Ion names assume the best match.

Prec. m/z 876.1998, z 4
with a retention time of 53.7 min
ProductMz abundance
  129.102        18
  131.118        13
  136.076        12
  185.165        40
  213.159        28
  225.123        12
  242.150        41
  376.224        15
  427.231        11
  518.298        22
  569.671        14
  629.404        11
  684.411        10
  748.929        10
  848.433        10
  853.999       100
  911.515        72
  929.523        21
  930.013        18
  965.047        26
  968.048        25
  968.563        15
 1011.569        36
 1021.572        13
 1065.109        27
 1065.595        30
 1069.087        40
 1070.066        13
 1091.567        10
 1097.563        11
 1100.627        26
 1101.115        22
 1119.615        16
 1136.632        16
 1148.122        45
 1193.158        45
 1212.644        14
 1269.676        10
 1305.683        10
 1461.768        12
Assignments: Imm-Y = 136.076, a2 = 185.165, b2 = 213.159, b3 = 376.224, b5 = 518.298, y15 3+ = 569.671, y12 2+ = 684.411, y13 2+ = 748.929, y15 2+ = 853.999, y16 2+ = 911.515, y17 2+ = 968.048, y18 2+ = 1011.569, y19 2+ = 1069.087, y20 2+ = 1119.615, y21 2+ = 1148.122, y22 2+ = 1212.644, y23 2+ = 1269.676
Best candidate: IVYAAIDM(+15.99)ANEGTDSIDPLEVITRAIENAKPR - 90%
PTMs: oxidation on M8; Formula: C151H249N41O52S; Calculated monoisotopic mass: 3500.7821 Da; Explained intensity: 54%; Bonds covered: 14 of 31; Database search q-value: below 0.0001; Precursor neutral mass: 3500.770 Da

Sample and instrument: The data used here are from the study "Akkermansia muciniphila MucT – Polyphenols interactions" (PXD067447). Taxonomy: Akkermansia muciniphila ATCC BAA-835. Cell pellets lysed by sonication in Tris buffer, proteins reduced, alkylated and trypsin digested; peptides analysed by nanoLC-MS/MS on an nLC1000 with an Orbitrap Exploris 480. Recorded for this sample: strain: MucT (ATCC BAA-835); material: cells; medium: basal medium; treatment: vehicle control; time: 12 h. Proteins were proteolysed with trypsin. Instrument: Orbitrap Exploris 480 (fragmentation by HCD).